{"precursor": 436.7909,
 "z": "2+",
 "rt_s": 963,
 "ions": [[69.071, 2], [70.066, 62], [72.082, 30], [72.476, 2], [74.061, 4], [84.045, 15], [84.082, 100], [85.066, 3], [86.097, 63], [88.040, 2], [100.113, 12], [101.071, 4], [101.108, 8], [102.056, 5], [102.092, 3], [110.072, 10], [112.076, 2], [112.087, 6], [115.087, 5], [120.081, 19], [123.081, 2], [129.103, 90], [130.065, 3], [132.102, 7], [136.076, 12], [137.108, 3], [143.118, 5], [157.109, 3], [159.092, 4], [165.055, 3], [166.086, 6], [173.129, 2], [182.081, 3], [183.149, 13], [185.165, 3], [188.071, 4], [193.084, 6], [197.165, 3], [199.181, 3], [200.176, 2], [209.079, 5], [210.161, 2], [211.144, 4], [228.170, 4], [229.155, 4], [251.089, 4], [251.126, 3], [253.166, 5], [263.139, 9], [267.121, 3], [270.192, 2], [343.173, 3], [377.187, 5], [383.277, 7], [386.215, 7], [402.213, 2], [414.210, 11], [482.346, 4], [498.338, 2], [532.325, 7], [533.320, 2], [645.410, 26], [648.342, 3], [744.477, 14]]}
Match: KVILRPF (confidence 99%)
Modifications: none; Calculated mass: 871.5644 Da; Bond coverage: 5 of 6; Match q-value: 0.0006; Protein: Putative Response regulator with HD domain (NITMOv2_1447, A0A0K2GAG8)
Fragment assignments: P immonium (70.066), V immonium (72.082), K-NH3 immonium (84.082), L/I immonium (86.097), a1 (101.108), R-NH3 immonium (112.087), F immonium (120.081), y1 (166.086), a2 (200.176), b2-H2O (210.161), b2-NH3 (211.144), b2 (228.170), y2 (263.139), internal-ILR (383.277), y3-NH3 (402.213), internal-VILR (482.346), y4 (532.325), y5 (645.410), y6 (744.477)

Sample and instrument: In terms of species, the sample is from Nitrospira moscoviensis. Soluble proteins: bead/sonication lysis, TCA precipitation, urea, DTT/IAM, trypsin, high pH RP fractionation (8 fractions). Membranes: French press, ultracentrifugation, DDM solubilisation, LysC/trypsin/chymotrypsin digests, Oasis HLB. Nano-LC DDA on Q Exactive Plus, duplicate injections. Sample details: strain: M-1; genome: NZ_CP011801.1; material: cells; medium: NOB mineral salts medium with nitrite; setting: membrane bioreactor, steady state; extract: membrane protein fraction (DDM solubilised). Proteolytic enzyme: chymotrypsin.